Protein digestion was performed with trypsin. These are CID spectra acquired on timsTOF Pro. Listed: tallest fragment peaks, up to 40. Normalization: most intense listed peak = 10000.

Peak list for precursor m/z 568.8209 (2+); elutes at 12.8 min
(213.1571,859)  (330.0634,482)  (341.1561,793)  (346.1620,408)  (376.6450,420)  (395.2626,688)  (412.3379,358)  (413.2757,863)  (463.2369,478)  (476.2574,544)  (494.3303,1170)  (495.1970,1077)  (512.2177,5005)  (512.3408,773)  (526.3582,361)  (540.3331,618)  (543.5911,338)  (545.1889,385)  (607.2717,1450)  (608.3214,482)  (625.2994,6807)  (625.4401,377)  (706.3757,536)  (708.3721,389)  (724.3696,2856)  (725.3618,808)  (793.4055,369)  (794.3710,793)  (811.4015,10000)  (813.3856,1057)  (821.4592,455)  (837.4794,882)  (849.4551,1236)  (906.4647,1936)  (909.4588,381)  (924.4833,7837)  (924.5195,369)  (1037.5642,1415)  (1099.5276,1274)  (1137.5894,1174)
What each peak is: 341.1561 = y(3); 512.2177 = y(5); 625.2994 = y(6); 724.3696 = y(7); 811.4015 = y(8); 924.4833 = y(9); 1037.5642 = y(10); 213.1571 = b(2); 413.2757 = b(4); 512.3408 = b(5); 495.1970 = y(5)-NH3; 794.3710 = y(8)-NH3; 906.4647 = y(9)-H2O; 395.2626 = b(4)-H2O; 494.3303 = b(5)-H2O
Putative peptide: VLLSVLGNHQG
Probability: 99%
Modifications: none
Calculated monoisotopic mass: 1135.6350 Da
Precursor error: -6.8 ppm
Explained intensity: 73%
Bonds covered: 7 of 10
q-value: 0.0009
Cleavage: one end was not made by the enzyme